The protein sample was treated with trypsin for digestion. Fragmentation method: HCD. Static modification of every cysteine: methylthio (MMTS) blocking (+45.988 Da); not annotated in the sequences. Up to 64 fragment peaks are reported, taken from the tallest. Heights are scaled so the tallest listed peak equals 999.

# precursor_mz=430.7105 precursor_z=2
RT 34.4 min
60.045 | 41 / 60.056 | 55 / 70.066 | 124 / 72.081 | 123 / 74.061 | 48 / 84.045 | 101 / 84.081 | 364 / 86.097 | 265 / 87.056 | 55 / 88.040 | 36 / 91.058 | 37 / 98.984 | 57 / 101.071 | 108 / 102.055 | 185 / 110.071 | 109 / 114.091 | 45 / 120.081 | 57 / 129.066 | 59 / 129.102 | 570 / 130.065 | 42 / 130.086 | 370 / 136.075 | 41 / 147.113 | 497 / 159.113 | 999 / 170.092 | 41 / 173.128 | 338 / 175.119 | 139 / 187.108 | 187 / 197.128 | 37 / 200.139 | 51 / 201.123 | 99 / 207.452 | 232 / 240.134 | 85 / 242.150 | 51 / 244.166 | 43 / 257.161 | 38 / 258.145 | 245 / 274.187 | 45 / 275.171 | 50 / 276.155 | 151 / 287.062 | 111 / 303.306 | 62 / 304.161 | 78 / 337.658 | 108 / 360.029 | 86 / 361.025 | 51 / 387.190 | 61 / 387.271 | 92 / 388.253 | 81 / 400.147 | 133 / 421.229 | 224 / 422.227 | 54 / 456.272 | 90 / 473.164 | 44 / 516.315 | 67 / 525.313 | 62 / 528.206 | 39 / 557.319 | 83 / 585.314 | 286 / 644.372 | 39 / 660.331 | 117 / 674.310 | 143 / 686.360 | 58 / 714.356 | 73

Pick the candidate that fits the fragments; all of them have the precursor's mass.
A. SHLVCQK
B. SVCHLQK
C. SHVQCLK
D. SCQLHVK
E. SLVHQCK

B

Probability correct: 0.99
Matched peaks: 60.045 -> a1, 72.081 -> imm V, 84.045 -> imm Q-NH3, 84.081 -> imm K-NH3, 86.097 -> imm L/I, 101.071 -> imm Q, 110.071 -> imm H, 129.102 -> y1-H2O, 130.086 -> y1-NH3, 147.113 -> y1, 159.113 -> a2, 187.108 -> b2, 242.150 -> int(LQ), 257.161 -> y2-H2O, 258.145 -> y2-NH3, 275.171 -> y2, 287.062 -> int(CH), 337.658 -> y5 2+, 387.190 -> y6 2+, 388.253 -> y3, 400.147 -> int(CHL), 473.164 -> b4, 525.313 -> y4, 528.206 -> int(CHLQ), 674.310 -> y5